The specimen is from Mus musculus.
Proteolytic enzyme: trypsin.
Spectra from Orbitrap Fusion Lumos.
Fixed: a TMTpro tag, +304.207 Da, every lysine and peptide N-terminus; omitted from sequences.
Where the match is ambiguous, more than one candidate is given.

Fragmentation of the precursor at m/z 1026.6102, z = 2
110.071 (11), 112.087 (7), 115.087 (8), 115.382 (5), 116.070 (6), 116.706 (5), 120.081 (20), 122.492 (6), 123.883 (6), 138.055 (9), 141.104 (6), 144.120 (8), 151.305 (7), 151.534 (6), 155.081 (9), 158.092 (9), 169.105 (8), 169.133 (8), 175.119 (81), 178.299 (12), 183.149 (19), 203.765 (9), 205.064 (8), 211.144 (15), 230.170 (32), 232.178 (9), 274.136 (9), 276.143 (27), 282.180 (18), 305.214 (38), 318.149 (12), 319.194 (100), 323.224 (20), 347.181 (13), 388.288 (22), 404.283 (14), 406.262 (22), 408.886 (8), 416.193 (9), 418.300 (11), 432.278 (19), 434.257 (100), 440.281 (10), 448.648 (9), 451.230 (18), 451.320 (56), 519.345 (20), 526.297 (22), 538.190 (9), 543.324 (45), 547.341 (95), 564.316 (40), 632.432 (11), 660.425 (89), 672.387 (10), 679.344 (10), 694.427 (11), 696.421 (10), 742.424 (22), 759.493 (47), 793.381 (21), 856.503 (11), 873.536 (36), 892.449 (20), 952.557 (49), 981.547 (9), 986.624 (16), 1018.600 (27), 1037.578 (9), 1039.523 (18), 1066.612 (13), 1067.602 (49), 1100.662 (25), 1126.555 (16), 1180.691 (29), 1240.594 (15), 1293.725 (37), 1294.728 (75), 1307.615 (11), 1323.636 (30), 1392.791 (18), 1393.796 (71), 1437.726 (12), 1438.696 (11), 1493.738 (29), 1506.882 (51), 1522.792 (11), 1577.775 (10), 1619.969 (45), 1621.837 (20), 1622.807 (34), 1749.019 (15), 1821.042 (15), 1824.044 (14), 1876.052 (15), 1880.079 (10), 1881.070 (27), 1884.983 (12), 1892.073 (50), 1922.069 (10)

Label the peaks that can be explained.
y1 +R	175.119
y5	543.324
y7 +AQ	742.424
y9 +PI	952.557
y12 +NLN	1293.725
y13 +V	1392.791
b1 +E	434.257
b2 +L	547.341
b3 +L	660.425
b4 +V	759.493
b5 +N	873.536
b6 +L	986.624
b7 +N	1100.662
y1-NH3	158.092
y5-NH3	526.297
b5-NH3	856.503
b8-NH3	1180.691
a1	406.262
a2	519.345
a3	632.432
int. PIA	282.180
Imm-R-NH3	112.087
cleaved tag	305.214

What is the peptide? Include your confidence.
ELLVNLNPIAQPLASR [firm]

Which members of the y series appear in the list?
y1, y5, y7, y9, y12 and y13.

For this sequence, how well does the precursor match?
The calculated m/z equals 1026.6105; accordingly, the error equals -0.3 ppm.

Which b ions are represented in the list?
b1, b2, b3, b4, b5, b6 and b7.